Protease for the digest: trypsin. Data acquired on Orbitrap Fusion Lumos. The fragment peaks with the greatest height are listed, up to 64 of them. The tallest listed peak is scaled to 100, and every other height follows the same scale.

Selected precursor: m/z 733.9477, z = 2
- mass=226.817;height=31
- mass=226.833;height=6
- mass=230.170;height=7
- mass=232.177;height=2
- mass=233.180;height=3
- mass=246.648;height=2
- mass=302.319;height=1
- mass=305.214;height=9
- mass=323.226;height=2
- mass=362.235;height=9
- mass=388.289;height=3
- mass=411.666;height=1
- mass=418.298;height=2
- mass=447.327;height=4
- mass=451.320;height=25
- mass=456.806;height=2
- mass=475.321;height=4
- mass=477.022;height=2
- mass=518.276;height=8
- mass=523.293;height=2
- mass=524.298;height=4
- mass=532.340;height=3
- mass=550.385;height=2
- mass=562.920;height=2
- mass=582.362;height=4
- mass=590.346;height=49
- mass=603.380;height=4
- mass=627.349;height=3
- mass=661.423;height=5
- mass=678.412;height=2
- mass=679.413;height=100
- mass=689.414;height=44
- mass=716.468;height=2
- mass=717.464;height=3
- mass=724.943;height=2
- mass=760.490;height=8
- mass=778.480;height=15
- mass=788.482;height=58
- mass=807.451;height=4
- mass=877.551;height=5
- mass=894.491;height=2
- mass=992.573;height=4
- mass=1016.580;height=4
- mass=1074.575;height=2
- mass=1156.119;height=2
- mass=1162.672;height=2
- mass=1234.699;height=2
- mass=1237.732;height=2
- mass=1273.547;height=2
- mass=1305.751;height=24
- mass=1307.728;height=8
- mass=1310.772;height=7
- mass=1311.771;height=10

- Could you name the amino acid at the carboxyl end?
  K = lysine.

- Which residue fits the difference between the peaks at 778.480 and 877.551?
  A difference of 99.071 is observed; it matches valine (V), residue mass 99.068.

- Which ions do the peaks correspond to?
  305.214 (tag ion) | 362.235 (b1+) | 447.327 (a2+) | 451.320 (y1+) | 475.321 (b2+) | 582.362 (y2+) | 590.346 (b3+) | 661.423 (a4+) | 679.413 (y3+) | 689.414 (b4+) | 724.943 (p-H2O++) | 760.490 (a5+) | 778.480 (y4+) | 788.482 (b5+) | 877.551 (y5+) | 992.573 (y6+) | 1016.580 (b7+)

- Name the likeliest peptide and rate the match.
  (tmtpro)-GLDVVPMK(tmtpro)
How sure: 0.99